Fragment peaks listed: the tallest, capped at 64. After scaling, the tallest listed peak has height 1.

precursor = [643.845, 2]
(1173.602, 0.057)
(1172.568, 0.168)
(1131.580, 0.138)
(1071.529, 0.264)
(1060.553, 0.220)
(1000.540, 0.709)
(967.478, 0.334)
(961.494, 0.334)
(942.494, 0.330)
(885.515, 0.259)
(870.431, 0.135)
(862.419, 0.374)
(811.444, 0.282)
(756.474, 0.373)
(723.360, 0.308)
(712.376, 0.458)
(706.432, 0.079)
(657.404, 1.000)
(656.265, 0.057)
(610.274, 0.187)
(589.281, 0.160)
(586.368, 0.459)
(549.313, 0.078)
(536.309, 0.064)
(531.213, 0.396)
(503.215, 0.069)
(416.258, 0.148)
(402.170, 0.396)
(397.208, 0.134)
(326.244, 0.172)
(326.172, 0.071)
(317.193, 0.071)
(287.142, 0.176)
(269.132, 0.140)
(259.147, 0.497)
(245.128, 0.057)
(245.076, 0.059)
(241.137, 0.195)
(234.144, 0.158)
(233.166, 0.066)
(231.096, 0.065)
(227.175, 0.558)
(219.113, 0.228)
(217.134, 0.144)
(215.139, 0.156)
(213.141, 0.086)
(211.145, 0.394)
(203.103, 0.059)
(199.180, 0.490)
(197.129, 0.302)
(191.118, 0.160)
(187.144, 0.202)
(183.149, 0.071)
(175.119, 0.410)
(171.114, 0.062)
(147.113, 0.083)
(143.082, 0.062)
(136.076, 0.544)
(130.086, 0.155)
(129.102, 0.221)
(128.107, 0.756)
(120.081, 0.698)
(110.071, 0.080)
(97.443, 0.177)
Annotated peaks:
175.119  y1 +R
317.193  y3 +AA
416.258  y4 +V
586.368  y6 +GI
657.404  y7 +A
756.474  y8 +V
885.515  y9 +E
1000.540  y10 +D
1131.580  y11 +M
287.142  b2 +(ac)-LM
402.170  b3 +D
531.213  b4 +E
269.132  b2-H2O
128.107  a1
259.147  a2
503.215  a4
Top candidate: (ac)-LMDEVAGIVAAR - fairly high
Mods: acetylation on the N-terminus
Elemental formula: C55H95N15O18S
Calculated mass: 1285.6700 Da
Matched intensity: 38%
Bonds covered: 9 of 11
Protein match: Cytosolic acyl coenzyme A thioester hydrolase (Acot7, Q91V12)
Protein's organism: Mus musculus
Observed mass: 1285.675 Da
Order taken from the database: G7-I8

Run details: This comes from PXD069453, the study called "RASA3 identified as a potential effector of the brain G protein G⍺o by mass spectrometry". The sample was sourced from Mus musculus. The sample: material: whole brain lysate immunoprecipitate; treatment: anti-Gαo IP, GDP; dose: 100 µM nucleotide; extract: gel plug in-gel tryptic digest. Proteolysis was carried out with trypsin. Instrument and fragmentation method: Q Exactive Plus, HCD.